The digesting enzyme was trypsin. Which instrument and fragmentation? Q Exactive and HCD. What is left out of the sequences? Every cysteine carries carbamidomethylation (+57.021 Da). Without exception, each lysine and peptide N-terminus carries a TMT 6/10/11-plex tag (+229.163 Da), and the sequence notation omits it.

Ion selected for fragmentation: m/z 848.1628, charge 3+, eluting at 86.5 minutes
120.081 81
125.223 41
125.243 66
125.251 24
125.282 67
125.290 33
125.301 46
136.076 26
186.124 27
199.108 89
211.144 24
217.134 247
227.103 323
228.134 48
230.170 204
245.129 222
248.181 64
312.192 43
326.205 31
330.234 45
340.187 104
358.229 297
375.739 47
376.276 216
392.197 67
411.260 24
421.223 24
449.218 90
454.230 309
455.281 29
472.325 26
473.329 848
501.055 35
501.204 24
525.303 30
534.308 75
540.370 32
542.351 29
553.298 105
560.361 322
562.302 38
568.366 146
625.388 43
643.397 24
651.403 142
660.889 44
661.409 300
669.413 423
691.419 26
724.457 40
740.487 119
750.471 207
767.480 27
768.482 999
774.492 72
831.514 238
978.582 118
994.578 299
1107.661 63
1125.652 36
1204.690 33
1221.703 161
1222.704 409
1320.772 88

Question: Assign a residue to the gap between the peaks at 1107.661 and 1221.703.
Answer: The two peaks differ by 114.042; this matches asparagine (N), residue mass 114.043.

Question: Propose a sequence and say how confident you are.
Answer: QPITVPEINVPFFGLTSPK
Posterior probability: 0.99
Next best: n/a

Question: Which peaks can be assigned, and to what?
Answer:
b5	768.482
y2	473.329
b4	669.413
y9	1222.704
internal-PE	227.103
y3	560.361
internal-PEIN	454.230
y4	661.409
b7	994.578
b1	358.229
internal-PF-CO	217.134
y6	831.514
internal-PF	245.129
y1	376.276
b5-H2O	750.471
whole tag	230.170
b9	1221.703
b3	568.366
b4-H2O	651.403
a5	740.487
y7	978.582
internal-PEINV	553.298
internal-PEI	340.187
internal-PFFG	449.218
internal-PE-CO	199.108
b10	1320.772
immonium F	120.081
y5	774.492
internal-PFF	392.197
b8	1107.661
internal-IN	228.134
a1	330.234
internal-PIT	312.192
internal-PFFGL	562.302
y8	1125.652
a3	540.370
b2	455.281
y3-H2O	542.351
internal-PI	211.144
internal-PITV	411.260
y4-H2O	643.397